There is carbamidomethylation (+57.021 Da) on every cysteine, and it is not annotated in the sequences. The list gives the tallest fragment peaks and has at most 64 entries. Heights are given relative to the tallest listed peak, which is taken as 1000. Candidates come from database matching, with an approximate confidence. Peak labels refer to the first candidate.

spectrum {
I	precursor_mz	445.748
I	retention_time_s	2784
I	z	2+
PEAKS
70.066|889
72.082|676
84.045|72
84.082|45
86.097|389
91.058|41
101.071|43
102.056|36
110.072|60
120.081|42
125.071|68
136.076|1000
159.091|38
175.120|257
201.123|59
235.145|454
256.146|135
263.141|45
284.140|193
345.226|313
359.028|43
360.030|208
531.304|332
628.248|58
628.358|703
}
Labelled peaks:
175.120	y1
345.226	y3
531.304	y4
628.358	y5
263.141	b2
235.145	a2
256.146	int. PW-28
284.140	int. PW
70.066	imm. P
72.082	imm. V
136.076	imm. Y
159.091	imm. W
Proposed peptide: VYPWVAR (confidence 98%)
Monoisotopic mass: 889.4810 Da
Bond coverage: 4 of 6

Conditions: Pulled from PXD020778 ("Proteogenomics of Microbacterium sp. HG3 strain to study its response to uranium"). Species sampled: Microbacterium sp. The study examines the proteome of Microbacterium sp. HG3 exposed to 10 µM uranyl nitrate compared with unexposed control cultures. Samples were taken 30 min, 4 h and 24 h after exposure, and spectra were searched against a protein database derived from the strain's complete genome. The sample: strain: HG3. Digestion was done with trypsin. Measured on Q Exactive HF.